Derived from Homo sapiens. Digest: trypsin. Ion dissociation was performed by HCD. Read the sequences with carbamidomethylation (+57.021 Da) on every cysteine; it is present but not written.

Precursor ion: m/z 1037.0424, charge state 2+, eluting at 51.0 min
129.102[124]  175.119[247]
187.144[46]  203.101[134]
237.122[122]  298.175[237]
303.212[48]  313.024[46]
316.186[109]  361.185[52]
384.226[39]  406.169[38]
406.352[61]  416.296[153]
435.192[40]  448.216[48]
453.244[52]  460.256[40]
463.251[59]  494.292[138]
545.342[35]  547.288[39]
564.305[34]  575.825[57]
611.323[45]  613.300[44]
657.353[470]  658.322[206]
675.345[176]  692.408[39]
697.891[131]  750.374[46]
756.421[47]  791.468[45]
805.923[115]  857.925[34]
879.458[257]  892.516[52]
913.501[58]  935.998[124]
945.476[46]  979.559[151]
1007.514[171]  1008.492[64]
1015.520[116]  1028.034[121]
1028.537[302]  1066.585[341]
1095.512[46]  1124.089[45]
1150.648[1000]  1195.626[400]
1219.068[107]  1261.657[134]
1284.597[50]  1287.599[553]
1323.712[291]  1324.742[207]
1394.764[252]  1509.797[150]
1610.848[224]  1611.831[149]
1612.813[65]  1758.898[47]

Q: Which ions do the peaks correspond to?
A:
175.12 → y1
303.21 → y2
416.30 → y3
545.34 → y4
692.41 → y5
791.47 → y6
892.52 → y7
979.56 → y8
1066.59 → y9
1195.63 → y10
1323.71 → y11
1394.76 → y12
697.89 → y12 2+
1509.80 → y13
1610.85 → y14
805.92 → y14 2+
879.46 → y15 2+
936.00 → y16 2+
203.10 → b2
316.19 → b3
463.25 → b4
564.31 → b5
750.37 → b7
1007.51 → b9
298.18 → b3-H2O
1028.03 → prec-H2O 2+
1028.54 → prec-NH3 2+

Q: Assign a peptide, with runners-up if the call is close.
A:
1) TTIFTDAKESSTVFELKR (0.99)